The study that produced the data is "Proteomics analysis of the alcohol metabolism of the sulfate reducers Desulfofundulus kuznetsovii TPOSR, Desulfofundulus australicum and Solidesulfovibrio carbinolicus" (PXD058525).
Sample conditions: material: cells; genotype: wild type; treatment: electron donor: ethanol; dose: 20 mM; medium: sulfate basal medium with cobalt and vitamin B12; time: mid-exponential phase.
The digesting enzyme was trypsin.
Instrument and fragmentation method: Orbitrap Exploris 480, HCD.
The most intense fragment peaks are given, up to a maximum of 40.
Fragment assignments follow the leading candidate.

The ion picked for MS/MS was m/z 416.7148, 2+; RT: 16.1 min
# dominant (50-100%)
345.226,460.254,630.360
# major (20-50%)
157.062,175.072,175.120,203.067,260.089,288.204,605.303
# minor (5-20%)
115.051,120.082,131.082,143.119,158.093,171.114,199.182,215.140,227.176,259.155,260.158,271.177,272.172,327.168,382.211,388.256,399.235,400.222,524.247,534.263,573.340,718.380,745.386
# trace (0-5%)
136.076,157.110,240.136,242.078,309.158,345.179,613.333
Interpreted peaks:
  175.120 y1 +R
  288.204 y2 +L
  345.226 y3 +G
  460.254 y4 +D
  573.340 y5 +L
  630.360 y6 +G
  745.386 y7 +D
  203.067 b2 +SD
  260.089 b3 +G
  157.110 y1-H2O
  158.093 y1-NH3
  271.177 y2-NH3
  613.333 y6-NH3
  242.078 b3-H2O
  175.072 a2
  143.119 int(GL-CO)
  171.114 int(GL)
Putative peptide: SDGLDGLR 0.99
Modifications: none; Elemental formula: C33H57N11O14; Backbone bonds with an ion: 7 of 7; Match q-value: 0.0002; Precursor neutral mass: 831.415 Da; Residues the ladder does not order: none